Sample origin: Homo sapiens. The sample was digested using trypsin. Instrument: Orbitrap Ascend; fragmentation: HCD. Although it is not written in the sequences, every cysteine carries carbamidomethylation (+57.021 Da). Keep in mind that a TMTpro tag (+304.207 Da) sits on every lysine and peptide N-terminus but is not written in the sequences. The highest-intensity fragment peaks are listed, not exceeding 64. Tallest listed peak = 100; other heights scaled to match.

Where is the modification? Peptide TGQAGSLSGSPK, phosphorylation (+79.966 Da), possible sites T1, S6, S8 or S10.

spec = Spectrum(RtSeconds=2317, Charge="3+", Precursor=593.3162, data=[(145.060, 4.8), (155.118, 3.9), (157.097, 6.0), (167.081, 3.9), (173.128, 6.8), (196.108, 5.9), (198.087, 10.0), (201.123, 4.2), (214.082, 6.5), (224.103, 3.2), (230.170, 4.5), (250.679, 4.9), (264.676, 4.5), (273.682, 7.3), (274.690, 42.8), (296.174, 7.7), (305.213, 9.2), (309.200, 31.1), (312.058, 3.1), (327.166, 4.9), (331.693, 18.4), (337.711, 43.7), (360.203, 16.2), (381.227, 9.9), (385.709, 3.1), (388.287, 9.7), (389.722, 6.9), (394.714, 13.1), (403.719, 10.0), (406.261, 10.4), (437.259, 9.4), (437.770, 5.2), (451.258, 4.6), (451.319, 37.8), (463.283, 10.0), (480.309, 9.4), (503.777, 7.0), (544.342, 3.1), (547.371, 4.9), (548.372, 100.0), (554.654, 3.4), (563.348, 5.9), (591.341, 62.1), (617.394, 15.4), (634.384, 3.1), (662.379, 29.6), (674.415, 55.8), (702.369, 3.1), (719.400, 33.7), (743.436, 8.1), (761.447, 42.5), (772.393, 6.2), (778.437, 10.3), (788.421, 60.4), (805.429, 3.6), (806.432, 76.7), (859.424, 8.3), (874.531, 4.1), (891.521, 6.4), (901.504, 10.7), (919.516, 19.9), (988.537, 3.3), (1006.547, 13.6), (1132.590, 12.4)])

The modification sits at S10, so the peptide is TGQAGSLSGS[+79.9663]PK. A fit to y4 at 772.393 and b8 at 1006.547 is obtained with S10 and not with S8. b6 at 806.432, b7 at 919.516 and b8 at 1006.547 can be explained by S10 but not by S6. b3 at 591.341, b5 at 719.400 and b6 at 806.432 can be explained by S10 but not by T1.

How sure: 0.99
Peak annotations:
451.32  y1
548.37  y2
274.69  y2++
772.39  y4
859.42  y5
406.26  b1
463.28  b2
591.34  b3
662.38  b4
719.40  b5
806.43  b6
919.52  b7
1006.55  b8
617.39  y3-H3PO4
309.20  y3-H3PO4++
674.42  y4-H3PO4
337.71  y4-H3PO4++
761.45  y5-H3PO4
381.23  y5-H3PO4++
874.53  y6-H3PO4
437.77  y6-H3PO4++
702.37  b5-NH3
788.42  b6-H2O
901.50  b7-H2O
988.54  b8-H2O
1132.59  b10-H3PO4
563.35  a3
634.38  a4
778.44  a6
891.52  a7
145.06  internal-GS
173.13  internal-SL-CO
201.12  internal-SL
312.06  internal-SGS[+79.9663]
305.21  whole tag